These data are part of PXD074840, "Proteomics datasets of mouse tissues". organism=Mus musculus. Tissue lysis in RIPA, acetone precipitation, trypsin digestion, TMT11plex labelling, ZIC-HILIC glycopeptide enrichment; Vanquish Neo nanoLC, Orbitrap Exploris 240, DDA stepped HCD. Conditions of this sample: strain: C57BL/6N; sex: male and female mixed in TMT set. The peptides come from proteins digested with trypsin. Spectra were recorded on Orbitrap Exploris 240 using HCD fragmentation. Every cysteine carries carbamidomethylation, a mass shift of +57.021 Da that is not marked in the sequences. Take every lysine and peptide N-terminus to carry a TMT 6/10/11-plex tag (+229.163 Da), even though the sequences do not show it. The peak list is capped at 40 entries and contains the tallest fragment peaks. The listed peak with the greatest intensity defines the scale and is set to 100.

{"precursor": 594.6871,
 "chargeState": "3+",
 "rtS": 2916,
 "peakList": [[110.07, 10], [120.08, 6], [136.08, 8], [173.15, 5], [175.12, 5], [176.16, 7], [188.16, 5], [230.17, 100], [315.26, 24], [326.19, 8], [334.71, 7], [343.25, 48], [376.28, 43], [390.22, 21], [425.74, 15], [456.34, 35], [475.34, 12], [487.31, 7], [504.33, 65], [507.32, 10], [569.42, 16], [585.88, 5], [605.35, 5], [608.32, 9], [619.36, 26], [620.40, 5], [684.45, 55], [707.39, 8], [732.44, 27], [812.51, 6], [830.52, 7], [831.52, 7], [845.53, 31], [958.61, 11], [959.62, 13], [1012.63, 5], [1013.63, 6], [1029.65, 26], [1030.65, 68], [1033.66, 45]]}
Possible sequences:
1. VHANQAIAQLMK, highly likely
Monoisotopic mass: 1781.0388 Da
Explained intensity: 26%
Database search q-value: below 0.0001
Source protein: Bile acid-CoA:amino acid N-acyltransferase (Baat, Q91X34)
Position in protein: 335-346
Taxon: Mus musculus
Observed mass: 1781.039 Da
Order taken from the database: V1-N4, I7-Q9
Annotation:
y1: 376.28
y2: 507.32
y3: 620.40
b4 2+: 326.19
b5 2+: 390.22
b6 2+: 425.74
immonium H: 110.07
intact tag: 230.17